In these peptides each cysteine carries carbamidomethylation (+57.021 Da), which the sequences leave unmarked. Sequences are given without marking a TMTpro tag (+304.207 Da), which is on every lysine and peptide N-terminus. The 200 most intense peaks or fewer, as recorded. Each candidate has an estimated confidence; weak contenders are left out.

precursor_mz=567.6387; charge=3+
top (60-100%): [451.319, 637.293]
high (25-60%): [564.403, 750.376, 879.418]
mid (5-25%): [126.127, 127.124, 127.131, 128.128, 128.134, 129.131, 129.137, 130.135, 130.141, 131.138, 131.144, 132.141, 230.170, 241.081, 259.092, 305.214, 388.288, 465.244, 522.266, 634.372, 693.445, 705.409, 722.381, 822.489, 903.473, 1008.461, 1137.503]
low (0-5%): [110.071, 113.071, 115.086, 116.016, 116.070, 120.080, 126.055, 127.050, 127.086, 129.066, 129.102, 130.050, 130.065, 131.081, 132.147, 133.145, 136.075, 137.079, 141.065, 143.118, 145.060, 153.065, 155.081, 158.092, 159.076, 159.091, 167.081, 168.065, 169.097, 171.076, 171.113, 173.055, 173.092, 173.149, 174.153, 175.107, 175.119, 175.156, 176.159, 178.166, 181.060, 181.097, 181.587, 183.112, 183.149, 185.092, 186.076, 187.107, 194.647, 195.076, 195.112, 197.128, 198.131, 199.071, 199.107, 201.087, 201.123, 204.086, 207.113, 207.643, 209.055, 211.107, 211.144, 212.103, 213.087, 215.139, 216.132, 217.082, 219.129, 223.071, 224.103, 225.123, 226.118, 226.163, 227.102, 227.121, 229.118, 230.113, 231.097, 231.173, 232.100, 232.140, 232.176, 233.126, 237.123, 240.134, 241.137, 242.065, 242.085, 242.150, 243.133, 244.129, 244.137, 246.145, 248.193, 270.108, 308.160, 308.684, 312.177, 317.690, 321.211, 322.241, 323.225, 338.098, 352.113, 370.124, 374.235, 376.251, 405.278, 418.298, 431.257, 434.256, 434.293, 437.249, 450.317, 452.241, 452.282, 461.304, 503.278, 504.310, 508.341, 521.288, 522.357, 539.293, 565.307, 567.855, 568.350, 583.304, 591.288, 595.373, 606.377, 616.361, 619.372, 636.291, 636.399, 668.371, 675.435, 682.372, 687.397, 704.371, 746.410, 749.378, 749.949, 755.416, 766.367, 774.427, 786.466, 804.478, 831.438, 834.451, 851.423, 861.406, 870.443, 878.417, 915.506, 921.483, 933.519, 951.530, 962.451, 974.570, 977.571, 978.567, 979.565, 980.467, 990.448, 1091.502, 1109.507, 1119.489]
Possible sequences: {"CGDLEEELK": "very high"}
Formula: C60[13C]14H123N13[15N]4O25S
Precursor mass error: -0.3 ppm
Matched intensity: 78%
Bonds covered: 8 of 8
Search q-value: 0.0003
Fragment ions: 126.127 reporter ion, 127.124 reporter ion, 127.131 reporter ion, 128.128 reporter ion, 128.134 reporter ion, 129.131 reporter ion, 129.137 reporter ion, 130.135 reporter ion, 130.141 reporter ion, 131.138 reporter ion, 131.144 reporter ion, 132.141 reporter ion, 132.147 reporter ion, 133.145 reporter ion, 145.060 internal GD-CO, 173.055 internal GD, 201.123 internal DL-CO, 215.139 internal LE-CO, 225.123 internal LE-H2O, 226.163 y1++, 229.118 internal DL, 231.097 internal EE-CO, 232.100 internal EE-CO 13C, 241.081 internal EE-H2O, 242.085 internal EE-H2O 13C, 243.133 internal LE, 244.137 internal LE 13C, 259.092 internal EE, 305.214 whole tag, 434.293 y1-NH3, 437.249 a1, 451.319 y1, 465.244 b1, 522.266 b2, 564.403 y2, 637.293 b3, 675.435 y3-H2O, 693.445 y3, 722.381 a4, 750.376 b4, 804.478 y4-H2O, 822.489 y4, 851.423 a5, 861.406 b5-H2O, 879.418 b5, 933.519 y5-H2O, 951.530 y5, 980.467 a6, 990.448 b6-H2O, 1008.461 b6, 1109.507 a7, 1119.489 b7-H2O, 1137.503 b7

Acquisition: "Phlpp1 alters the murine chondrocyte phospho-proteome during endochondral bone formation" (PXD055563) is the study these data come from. The sample is from Mus musculus. Conditions of this sample: material: chondrocytes; extract: total protein (unenriched); fraction: 01. The digest was prepared with trypsin. Tandem mass spectra were obtained on Orbitrap Fusion Lumos.